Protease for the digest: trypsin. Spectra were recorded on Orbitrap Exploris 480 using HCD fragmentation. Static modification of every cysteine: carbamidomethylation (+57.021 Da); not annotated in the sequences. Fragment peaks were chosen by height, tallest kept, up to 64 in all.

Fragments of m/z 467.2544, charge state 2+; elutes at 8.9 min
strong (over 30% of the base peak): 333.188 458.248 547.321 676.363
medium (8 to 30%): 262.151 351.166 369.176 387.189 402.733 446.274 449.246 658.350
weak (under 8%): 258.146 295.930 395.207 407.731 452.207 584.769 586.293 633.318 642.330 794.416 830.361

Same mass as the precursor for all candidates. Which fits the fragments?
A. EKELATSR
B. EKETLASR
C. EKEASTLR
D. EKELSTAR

It's B: EKETLASR. Matched b and y ion counts: 6 for A, 8 for B, 5 for C and 5 for D.

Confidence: firm
Matched peaks: b2 = 258.15; y2 = 262.15; y3 = 333.19; b3-H2O = 369.18; b3 = 387.19; y7^2+ = 402.73; y4 = 446.27; parent-H2O^2+ = 458.25; y5 = 547.32; y6-H2O = 658.35; y6 = 676.36